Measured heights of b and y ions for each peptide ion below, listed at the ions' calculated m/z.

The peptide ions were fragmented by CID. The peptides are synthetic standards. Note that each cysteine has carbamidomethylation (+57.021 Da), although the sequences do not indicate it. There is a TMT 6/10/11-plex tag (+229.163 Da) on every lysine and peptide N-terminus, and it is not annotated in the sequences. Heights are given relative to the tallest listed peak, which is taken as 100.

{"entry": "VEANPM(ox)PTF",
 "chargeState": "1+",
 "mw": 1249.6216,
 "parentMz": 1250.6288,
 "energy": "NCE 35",
 "mz_values": [364.19, 458.28, 529.32, 608.27, 643.36, 722.32, 740.41, 793.35, 887.45, 922.40, 984.50, 1085.55],
 "intensity_values": [1, 16, 18, 12, 100, 3, 16, 1, 52, 4, 4, 22],
 "label": ["y3", "b2", "b3", "y5", "b4", "y6", "b5", "y7", "b6", "y8", "b7", "b8"]}

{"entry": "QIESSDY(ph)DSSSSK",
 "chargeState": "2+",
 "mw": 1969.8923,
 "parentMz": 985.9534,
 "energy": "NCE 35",
 "mz_values": [358.23, 376.28, 463.31, 471.31, 541.73, 550.34, 599.25, 600.36, 637.37, 686.28, 687.39, 724.40, 774.42, 807.34, 839.43, 889.45, 1082.46, 1132.48, 1197.49, 1247.50, 1284.52, 1334.54, 1371.55, 1500.59, 1508.60, 1595.63, 1613.68],
 "intensity_values": [25, 17, 16, 23, 1, 7, 3, 54, 11, 4, 18, 100, 13, 3, 8, 63, 45, 6, 7, 65, 14, 4, 33, 7, 3, 4, 18],
 "label": ["b1", "y1", "y2", "b2", "y7++", "y3", "y8++", "b3", "y4", "y10++", "b4", "y5", "b5", "y12++", "y6", "b6", "y7", "b7", "y8", "b8", "y9", "b9", "y10", "y11", "b11", "b12", "y12"]}

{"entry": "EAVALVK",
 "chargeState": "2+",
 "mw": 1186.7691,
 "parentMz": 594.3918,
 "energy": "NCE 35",
 "mz_values": [330.24, 359.21, 376.28, 415.29, 430.25, 475.34, 529.32, 588.43, 600.36, 659.47, 713.44, 758.53, 812.51, 829.57],
 "intensity_values": [2, 48, 76, 1, 66, 53, 94, 30, 37, 100, 58, 44, 70, 56],
 "label": ["y4++", "b1", "y1", "y6++", "b2", "y2", "b3", "y3", "b4", "y4", "b5", "y5", "b6", "y6"]}